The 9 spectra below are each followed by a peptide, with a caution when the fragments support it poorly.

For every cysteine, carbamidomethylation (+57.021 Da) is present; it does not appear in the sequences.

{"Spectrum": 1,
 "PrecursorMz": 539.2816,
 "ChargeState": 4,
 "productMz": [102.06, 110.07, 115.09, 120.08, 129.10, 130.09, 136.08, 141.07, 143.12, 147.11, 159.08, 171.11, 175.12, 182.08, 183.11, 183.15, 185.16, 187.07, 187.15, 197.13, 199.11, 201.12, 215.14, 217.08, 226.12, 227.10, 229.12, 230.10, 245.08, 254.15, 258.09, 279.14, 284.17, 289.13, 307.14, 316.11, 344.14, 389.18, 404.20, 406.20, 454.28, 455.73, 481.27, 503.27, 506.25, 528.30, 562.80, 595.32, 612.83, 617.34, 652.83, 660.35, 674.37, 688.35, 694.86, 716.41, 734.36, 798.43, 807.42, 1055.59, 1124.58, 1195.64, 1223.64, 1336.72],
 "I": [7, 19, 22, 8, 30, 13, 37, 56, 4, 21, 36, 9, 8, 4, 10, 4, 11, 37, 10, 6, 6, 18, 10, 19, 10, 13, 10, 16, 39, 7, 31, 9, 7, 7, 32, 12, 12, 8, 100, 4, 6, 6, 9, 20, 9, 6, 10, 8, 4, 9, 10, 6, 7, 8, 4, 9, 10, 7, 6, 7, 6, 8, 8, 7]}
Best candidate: ADEVLTHDRIPQYIVPCK
Estimated confidence: 0.90
Interpreted peaks:
102.06,E immonium
110.07,H immonium
129.10,y1-H2O
130.09,y1-NH3
136.08,Y immonium
147.11,y1
159.08,a2
187.07,b2
289.13,y2-H2O
307.14,y2
316.11,b3
344.14,internal-DEV
389.18,internal-PQY
404.20,y3
503.27,y4
688.35,b12^2+

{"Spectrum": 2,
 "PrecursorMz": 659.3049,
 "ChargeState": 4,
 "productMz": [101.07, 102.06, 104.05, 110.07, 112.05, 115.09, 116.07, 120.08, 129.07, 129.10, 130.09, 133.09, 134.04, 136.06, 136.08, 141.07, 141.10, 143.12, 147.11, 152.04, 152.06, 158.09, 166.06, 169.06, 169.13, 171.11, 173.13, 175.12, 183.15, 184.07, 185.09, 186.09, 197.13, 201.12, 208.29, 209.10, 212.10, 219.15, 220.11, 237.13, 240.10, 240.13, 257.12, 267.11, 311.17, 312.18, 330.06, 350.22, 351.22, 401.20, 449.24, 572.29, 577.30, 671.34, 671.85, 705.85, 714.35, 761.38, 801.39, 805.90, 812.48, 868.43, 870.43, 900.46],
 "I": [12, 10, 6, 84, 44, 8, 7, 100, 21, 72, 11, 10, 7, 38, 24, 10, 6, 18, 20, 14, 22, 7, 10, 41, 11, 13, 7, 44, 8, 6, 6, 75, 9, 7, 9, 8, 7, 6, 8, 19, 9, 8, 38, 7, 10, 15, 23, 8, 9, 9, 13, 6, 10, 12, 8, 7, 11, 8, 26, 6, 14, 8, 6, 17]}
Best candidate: GQAVFSAHEAQS[+79.9663]PTGSVVSHQHHR
Estimated confidence: 0.95
Interpreted peaks:
101.07,Q immonium
102.06,E immonium
110.07,H immonium
120.08,F immonium
143.12,internal-AV-CO
158.09,a2
169.06,b2-NH3
171.11,internal-AV
175.12,y1
186.09,b2
209.10,internal-AH
240.10,b3-NH3
257.12,b3
267.11,internal-HE
312.18,y2
401.20,y6^2+
449.24,y3
572.29,y10^2+
577.30,y4
671.34,y12^2+
705.85,y13-H3PO4^2+
714.35,y5
801.39,y6
868.43,b18-H3PO4^2+
900.46,y7

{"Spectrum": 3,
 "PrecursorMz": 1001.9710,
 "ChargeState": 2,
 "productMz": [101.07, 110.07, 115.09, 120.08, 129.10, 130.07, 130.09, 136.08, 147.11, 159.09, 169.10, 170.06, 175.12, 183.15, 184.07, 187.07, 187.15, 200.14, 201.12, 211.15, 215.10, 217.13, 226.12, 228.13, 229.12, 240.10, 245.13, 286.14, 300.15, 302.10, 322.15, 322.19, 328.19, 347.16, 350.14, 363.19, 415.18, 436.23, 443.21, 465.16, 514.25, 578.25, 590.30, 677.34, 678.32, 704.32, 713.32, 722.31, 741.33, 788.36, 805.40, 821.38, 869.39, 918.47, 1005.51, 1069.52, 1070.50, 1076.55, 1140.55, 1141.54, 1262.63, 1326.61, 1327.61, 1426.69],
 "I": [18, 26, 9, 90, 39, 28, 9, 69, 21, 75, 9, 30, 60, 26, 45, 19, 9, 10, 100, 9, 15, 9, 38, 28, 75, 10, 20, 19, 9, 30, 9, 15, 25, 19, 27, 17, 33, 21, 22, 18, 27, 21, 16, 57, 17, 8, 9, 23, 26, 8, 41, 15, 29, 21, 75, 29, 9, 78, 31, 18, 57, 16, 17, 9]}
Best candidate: DLVDAYWASLQSAM[+15.9949]NFR
Estimated confidence: 0.99
Interpreted peaks:
101.07,Q immonium
120.08,F immonium
136.08,Y immonium
159.09,W immonium
175.12,y1
201.12,a2
229.12,b2
286.14,internal-VDA
322.19,y2
328.19,b3
436.23,y3
443.21,b4
514.25,b5
677.34,y6-CH4SO
741.33,y6
805.40,y7-CH4SO
869.39,y7
1005.51,y9-CH4SO
1069.52,y9
1076.55,y10-CH4SO
1140.55,y10
1262.63,y11-CH4SO
1326.61,y11
1327.61,y11 iso1

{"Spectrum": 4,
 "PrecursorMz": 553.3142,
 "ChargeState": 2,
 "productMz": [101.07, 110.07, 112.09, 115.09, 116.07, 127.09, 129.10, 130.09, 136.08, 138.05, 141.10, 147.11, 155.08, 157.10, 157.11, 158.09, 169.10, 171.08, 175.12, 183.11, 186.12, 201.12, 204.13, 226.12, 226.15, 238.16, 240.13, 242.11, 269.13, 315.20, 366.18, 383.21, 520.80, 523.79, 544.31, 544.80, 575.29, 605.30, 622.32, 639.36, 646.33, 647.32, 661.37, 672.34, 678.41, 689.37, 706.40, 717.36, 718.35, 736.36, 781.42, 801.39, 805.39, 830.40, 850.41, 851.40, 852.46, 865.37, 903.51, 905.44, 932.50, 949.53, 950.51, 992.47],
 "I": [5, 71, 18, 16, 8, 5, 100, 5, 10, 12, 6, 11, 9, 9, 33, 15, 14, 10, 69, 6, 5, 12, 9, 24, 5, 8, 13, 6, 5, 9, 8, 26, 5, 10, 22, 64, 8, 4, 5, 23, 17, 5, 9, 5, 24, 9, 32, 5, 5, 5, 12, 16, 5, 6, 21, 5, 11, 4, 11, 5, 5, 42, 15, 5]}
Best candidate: RPAAAPAAPQR
Estimated confidence: 0.99
Interpreted peaks:
101.07,Q immonium
112.09,R-NH3 immonium
157.11,y1-H2O
158.09,y1-NH3
175.12,y1
240.13,internal-PAA
383.21,y3-NH3
544.31,precursor-H2O^2+
544.80,precursor-NH3^2+
639.36,y6
678.41,a8
689.37,b8-NH3
706.40,b8
781.42,y8
852.46,y9
932.50,y10-NH3
949.53,y10

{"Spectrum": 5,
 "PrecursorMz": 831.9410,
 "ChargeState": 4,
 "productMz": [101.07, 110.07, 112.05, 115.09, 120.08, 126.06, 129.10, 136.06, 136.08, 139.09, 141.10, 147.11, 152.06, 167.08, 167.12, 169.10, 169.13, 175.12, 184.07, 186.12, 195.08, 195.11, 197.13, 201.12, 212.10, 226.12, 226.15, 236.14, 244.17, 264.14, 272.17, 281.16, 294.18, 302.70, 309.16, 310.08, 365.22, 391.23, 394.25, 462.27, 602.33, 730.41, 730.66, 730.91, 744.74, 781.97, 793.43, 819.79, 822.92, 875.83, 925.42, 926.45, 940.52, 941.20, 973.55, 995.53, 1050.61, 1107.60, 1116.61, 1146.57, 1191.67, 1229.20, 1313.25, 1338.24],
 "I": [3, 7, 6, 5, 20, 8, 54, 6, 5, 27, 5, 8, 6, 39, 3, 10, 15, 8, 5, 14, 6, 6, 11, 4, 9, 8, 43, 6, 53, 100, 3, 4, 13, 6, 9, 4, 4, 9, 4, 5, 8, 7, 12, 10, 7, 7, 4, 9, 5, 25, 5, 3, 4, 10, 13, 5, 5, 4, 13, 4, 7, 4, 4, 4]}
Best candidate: AAS[+79.9663]PPPVPAPKPQQSNDVAVPRPSTVNLGKPK
Estimated confidence: 0.90
Interpreted peaks:
101.07,Q immonium
115.09,a2
129.10,y1-H2O
147.11,y1
212.10,b3-H3PO4
226.15,y2-H2O
244.17,y2
294.18,internal-PPV
309.16,b4-H3PO4
310.08,b3
365.22,internal-PVPA
391.23,internal-PPPV
394.25,internal-PAPK
462.27,internal-PPVPA
602.33,b7-H3PO4
744.74,y21^3+
781.97,y15^2+
819.79,y23^3+
875.83,y25^3+
941.20,y27^3+
973.55,y28^3+
995.53,y19-NH3^2+
1107.60,y21-H2O^2+
1116.61,y21^2+
1229.20,y23^2+
1313.25,y25^2+

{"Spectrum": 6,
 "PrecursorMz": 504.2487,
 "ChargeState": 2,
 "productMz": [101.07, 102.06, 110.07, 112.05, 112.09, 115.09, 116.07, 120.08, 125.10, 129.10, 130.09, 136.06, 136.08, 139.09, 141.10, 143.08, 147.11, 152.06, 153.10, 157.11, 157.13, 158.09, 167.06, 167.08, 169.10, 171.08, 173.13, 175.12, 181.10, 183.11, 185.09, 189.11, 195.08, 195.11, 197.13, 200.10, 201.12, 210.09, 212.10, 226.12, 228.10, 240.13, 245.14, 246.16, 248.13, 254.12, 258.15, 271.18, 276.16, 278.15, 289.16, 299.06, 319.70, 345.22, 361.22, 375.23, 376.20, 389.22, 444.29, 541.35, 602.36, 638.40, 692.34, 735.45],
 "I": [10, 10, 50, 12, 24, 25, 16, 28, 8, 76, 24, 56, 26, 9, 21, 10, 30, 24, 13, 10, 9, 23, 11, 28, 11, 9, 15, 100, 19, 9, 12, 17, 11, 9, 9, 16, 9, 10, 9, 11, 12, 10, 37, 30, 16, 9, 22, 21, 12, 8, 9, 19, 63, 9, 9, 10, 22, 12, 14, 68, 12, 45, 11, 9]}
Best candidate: TST[+79.9663]PPVIGR
Estimated confidence: 0.55
Lower-ranked matches: TS[+79.9663]TPPVIGR 0.35; T[+79.9663]STPPVIGR 0.10
Interpreted peaks for the leading candidate:
112.09,R-NH3 immonium
157.11,y1-H2O
158.09,y1-NH3
171.08,b2-H2O
175.12,y1
271.18,y5^2+
319.70,y6^2+
345.22,y3
361.22,y7-H3PO4^2+
444.29,y4
541.35,y5
638.40,y6

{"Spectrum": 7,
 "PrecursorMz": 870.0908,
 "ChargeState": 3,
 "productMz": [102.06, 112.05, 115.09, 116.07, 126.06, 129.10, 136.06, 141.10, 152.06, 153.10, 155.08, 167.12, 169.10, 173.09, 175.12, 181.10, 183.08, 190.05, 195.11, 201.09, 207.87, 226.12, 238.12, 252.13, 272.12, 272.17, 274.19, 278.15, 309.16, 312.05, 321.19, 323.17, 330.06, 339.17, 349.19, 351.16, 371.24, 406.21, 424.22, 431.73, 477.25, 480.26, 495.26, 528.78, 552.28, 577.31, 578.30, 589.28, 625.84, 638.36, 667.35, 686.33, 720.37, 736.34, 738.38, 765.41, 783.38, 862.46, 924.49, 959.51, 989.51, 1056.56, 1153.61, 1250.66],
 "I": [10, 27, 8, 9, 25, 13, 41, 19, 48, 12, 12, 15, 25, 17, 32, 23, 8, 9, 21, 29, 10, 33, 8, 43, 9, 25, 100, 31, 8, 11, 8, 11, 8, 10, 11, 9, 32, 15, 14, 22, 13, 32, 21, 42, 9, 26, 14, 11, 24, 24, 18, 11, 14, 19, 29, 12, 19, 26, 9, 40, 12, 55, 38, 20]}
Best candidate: EAAPAGPTATAAPAT[+79.9663]PPPPPPAHADVR
Estimated confidence: 0.85
Lower-ranked matches: something unlisted 0.15
Interpreted peaks:
102.06,a1
141.10,internal-AP-CO
155.08,internal-GP
169.10,internal-AP
173.09,a2
175.12,y1
183.08,b2-H2O
195.11,y3^2+
201.09,b2
226.12,internal-PAG
272.12,b3
274.19,y2
323.17,internal-PAGP
351.16,b4-H2O
424.22,internal-PAGPT
431.73,y8^2+
480.26,y9^2+
495.26,internal-PAGPTA
528.78,y10^2+
577.31,y11^2+
589.28,internal-PPAHAD
625.84,y12^2+
667.35,y13-H3PO4^2+
765.41,y7
862.46,y8
959.51,y9
1056.56,y10
1153.61,y11
1250.66,y12

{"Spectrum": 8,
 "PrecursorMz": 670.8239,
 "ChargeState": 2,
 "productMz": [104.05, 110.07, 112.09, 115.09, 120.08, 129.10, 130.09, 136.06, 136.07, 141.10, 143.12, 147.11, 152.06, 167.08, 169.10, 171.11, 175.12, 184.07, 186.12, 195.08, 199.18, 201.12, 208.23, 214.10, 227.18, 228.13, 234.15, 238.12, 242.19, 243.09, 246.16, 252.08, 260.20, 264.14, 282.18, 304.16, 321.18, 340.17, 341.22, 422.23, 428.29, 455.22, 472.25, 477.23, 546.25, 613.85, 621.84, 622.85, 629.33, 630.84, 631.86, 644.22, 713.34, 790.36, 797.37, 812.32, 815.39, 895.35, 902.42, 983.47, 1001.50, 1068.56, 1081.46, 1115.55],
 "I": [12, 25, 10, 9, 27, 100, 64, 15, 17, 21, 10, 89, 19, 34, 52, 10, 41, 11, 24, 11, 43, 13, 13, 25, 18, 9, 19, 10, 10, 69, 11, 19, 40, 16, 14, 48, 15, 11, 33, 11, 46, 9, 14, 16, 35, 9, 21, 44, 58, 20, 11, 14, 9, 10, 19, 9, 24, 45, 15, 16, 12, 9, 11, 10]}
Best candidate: [+42.0106]-MFRS[+79.9663]PATPALK
Estimated confidence: 0.98
Interpreted peaks:
104.05,M immonium
112.09,R-NH3 immonium
120.08,F immonium
129.10,y1-H2O
130.09,y1-NH3
147.11,y1
242.19,y2-H2O
260.20,y2
282.18,internal-PAL
428.29,y4
477.23,b3
546.25,b4-H3PO4
621.84,precursor-H3PO4^2+
644.22,b4
812.32,b6
815.39,b7-H3PO4
895.35,b7-H2O
983.47,b9-H3PO4
1081.46,b9

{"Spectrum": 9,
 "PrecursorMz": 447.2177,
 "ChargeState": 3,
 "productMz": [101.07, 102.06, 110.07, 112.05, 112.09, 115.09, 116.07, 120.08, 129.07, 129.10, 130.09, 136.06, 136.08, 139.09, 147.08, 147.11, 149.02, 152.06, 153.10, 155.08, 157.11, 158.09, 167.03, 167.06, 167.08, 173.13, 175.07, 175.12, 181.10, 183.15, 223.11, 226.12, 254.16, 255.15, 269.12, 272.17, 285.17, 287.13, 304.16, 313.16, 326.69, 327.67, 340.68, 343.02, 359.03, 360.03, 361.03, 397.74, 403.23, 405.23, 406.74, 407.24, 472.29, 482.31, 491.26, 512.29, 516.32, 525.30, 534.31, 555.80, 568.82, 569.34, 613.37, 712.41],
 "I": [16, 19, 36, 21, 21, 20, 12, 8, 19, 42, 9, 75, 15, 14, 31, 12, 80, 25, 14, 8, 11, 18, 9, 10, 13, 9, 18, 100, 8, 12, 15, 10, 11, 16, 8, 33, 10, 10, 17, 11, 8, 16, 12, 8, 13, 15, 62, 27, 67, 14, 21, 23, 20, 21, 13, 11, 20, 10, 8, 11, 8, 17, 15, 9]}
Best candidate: SSQRTS[+79.9663]PIVER
Estimated confidence: 0.90
Lower-ranked matches: SSQRT[+79.9663]SPIVER 0.05
Interpreted peaks for the leading candidate:
101.07,Q immonium
102.06,E immonium
112.09,R-NH3 immonium
147.08,a2
157.11,y1-H2O
158.09,y1-NH3
175.07,b2
175.12,y1
287.13,y2-NH3
304.16,y2
403.23,y3
516.32,y4
534.31,y9-H3PO4^2+
613.37,y5

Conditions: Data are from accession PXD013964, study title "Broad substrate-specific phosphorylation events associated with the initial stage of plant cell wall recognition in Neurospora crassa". Sample from Neurospora crassa. Proteins were subjected to digestion with trypsin. Analysis was carried out on Q Exactive.